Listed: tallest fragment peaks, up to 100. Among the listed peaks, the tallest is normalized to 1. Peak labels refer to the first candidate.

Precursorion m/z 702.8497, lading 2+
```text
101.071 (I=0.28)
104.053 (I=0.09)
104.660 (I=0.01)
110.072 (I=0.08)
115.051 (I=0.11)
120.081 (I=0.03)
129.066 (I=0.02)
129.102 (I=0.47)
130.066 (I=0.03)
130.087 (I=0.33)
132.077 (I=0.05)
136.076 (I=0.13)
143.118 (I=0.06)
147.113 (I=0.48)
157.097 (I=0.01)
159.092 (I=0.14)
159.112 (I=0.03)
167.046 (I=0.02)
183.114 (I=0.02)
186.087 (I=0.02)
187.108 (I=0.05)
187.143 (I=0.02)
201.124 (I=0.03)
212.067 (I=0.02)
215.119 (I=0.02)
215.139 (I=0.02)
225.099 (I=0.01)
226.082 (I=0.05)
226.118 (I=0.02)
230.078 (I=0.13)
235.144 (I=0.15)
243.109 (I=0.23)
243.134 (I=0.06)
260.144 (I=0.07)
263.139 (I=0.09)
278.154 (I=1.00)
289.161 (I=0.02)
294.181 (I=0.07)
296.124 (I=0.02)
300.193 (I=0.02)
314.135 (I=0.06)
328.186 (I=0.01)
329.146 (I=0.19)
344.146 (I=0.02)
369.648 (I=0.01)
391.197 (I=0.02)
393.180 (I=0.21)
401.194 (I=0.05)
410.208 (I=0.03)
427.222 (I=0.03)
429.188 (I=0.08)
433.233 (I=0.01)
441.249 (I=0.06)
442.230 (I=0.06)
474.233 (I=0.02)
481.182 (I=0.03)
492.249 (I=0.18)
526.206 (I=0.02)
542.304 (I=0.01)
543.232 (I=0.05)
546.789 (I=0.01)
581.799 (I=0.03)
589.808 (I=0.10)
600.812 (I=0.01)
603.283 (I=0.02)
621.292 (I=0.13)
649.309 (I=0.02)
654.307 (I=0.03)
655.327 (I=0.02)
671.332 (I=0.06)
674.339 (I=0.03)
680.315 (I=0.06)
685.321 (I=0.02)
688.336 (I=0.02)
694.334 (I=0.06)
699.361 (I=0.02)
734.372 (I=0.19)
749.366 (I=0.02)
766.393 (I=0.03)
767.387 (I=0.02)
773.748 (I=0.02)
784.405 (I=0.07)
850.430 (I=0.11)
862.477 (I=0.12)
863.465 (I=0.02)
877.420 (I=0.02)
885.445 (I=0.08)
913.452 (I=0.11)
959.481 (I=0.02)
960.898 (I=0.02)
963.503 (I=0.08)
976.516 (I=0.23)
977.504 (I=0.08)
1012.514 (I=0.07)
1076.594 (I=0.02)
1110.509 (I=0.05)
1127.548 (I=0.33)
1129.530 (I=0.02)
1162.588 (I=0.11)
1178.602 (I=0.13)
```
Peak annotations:
y1 147.11
y2 278.15
y3 393.18
y4 492.25
y5 621.29
y6 734.37
y7 862.48
y8 976.52
y9 1162.59
y9^2+ 581.80
y11^2+ 674.34
b2 115.05
b3 243.11
b4 429.19
b5 543.23
b6 671.33
b7 784.41
b8 913.45
b9 1012.51
b10 1127.55
y1-H2O 129.10
y1-NH3 130.09
y2-H2O 260.14
y4-H2O 474.23
y5-H2O 603.28
y8-NH3 959.48
b3-H2O 225.10
b3-NH3 226.08
b5-NH3 526.21
b6-NH3 654.31
b7-H2O 766.39
b7-NH3 767.39
b10-NH3 1110.51
a4 401.19
precursor-NH3^2+ 694.33
internal GQ 186.09
internal LE-CO 215.14
internal LE 243.13
internal EVD 344.15
imm Q 101.07
imm M 104.05
imm W 159.09
ID: GGQWNKLEVDMK
P(correct): 99%
PTMs: none
Error: -1.3 ppm
Intensity explained: 69%
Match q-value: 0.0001
Neutral mass: 1403.685 Da
Order not fixed by the main ion series: none
Probable co-eluting peptide: NDVLIGISTSGNSK (2+), giving b2 230.08, b3 329.15, b4 442.23, y9 850.43, y11 1076.59

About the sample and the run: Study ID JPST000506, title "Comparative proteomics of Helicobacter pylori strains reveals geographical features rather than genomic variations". Sample conditions: organism: Helicobacter pylori. The sample was digested using trypsin.